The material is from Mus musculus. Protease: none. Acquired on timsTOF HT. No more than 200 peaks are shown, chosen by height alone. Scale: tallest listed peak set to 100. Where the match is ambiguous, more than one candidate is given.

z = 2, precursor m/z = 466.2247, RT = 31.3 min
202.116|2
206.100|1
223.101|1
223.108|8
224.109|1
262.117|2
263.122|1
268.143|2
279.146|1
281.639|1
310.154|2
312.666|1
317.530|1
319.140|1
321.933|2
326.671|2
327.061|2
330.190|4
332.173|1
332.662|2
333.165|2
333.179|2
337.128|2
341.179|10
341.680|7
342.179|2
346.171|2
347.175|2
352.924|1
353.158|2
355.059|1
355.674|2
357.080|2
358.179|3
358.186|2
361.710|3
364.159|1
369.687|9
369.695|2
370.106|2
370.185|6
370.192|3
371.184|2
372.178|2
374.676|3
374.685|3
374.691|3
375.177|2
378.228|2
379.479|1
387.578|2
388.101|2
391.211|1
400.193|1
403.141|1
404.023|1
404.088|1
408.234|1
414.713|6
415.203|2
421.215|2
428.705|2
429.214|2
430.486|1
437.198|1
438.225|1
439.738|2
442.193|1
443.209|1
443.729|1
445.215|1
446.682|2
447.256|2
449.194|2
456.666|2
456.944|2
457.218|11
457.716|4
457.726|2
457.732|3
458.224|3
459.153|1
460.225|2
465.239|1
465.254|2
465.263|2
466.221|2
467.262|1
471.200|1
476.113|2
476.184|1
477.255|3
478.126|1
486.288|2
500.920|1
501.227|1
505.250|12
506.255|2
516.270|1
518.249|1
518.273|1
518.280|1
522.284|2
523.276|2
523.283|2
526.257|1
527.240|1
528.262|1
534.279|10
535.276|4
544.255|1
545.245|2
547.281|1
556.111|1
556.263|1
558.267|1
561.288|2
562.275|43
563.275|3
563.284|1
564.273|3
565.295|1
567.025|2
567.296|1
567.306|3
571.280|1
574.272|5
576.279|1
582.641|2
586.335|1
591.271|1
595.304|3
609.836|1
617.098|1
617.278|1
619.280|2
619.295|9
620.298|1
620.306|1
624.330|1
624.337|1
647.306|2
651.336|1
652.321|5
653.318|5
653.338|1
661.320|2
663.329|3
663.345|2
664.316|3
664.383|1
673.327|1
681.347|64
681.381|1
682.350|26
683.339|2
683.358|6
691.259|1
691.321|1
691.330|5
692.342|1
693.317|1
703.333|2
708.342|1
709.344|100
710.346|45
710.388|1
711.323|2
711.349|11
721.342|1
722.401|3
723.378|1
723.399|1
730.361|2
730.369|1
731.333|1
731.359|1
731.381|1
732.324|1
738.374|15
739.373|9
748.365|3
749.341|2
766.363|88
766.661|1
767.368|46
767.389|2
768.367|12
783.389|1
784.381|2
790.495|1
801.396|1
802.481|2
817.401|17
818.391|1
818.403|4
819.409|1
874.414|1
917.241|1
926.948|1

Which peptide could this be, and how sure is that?
GGSRFGFGF
Estimated confidence: confident, 99%
Close rivals: n/a

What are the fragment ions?
223.108 (y2), 224.109 (y2 M+1), 281.639 (b6++), 330.190 (a4), 346.171 (b7-H2O++), 358.186 (b4), 374.676 (b8-H2O++), 375.177 (b8-H2O++ M+1), 391.211 (int(SRF)), 400.193 (y7-H2O++), 428.705 (y8-H2O++), 457.218 (prec-H2O++), 457.716 (prec-H2O++ M+1), 477.255 (a5), 505.250 (b5), 506.255 (b5 M+1), 534.279 (a6), 544.255 (b6-H2O), 545.245 (b6-NH3), 562.275 (b6), 563.275 (b6 M+1), 574.272 (y5), 681.347 (a7), 682.350 (a7 M+1), 683.358 (a7 M+2), 691.330 (b7-H2O), 709.344 (b7), 710.346 (b7 M+1), 711.349 (b7 M+2), 730.361 (y6), 731.359 (y6 M+1), 738.374 (a8), 739.373 (a8 M+1), 748.365 (b8-H2O), 749.341 (b8-NH3), 766.363 (b8), 767.368 (b8 M+1), 768.367 (b8 M+2), 817.401 (y7), 818.403 (y7 M+1), 819.409 (y7 M+2), 874.414 (y8)

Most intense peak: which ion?
The peak at m/z 709.344 comes from b7, that is, the first 7 residues (GGSRFGF), charge 1+.

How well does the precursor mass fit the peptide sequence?
Theory gives m/z 466.2247; the error is then 0.0 ppm.